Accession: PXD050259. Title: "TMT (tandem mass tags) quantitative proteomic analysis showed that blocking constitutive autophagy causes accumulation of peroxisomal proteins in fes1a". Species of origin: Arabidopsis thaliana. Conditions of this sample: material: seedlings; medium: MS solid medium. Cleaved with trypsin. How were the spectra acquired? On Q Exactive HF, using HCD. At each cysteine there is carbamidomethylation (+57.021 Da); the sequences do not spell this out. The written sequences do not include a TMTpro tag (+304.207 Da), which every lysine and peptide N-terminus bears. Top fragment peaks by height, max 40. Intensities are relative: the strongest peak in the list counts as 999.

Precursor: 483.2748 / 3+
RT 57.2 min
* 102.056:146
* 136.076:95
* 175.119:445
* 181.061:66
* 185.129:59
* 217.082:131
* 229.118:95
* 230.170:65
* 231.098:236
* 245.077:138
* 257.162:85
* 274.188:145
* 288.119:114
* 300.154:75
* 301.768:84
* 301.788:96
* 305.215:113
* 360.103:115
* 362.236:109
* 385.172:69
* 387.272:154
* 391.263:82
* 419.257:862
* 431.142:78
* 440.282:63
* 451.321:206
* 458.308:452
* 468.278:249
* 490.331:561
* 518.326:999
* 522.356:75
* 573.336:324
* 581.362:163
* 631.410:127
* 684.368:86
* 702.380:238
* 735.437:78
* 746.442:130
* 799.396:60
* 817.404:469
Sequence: GGVIDEDALVR
Probability: 0.99
Modifications: only the fixed ones | Precursor error: +1.6 ppm | Explained intensity: 79% | Bonds covered: 10 of 10 | Order not shown by the fragments: none
Marked peaks:
- imm E, 102.056
- y1, 175.119
- int(AL), 185.129
- int(DE-28), 217.082
- int(ID), 229.118
- int(DE), 245.077
- y2-17, 257.162
- y2, 274.188
- int(DAL), 300.154
- whole tag, 305.215
- int(DED), 360.103
- b1, 362.236
- y3, 387.272
- a2, 391.263
- b2, 419.257
- int(DEDA), 431.142
- y4, 458.308
- a3, 490.331
- b3, 518.326
- y5, 573.336
- b4, 631.410
- y6-18, 684.368
- y6, 702.380
- b5, 746.442
- y7-18, 799.396
- y7, 817.404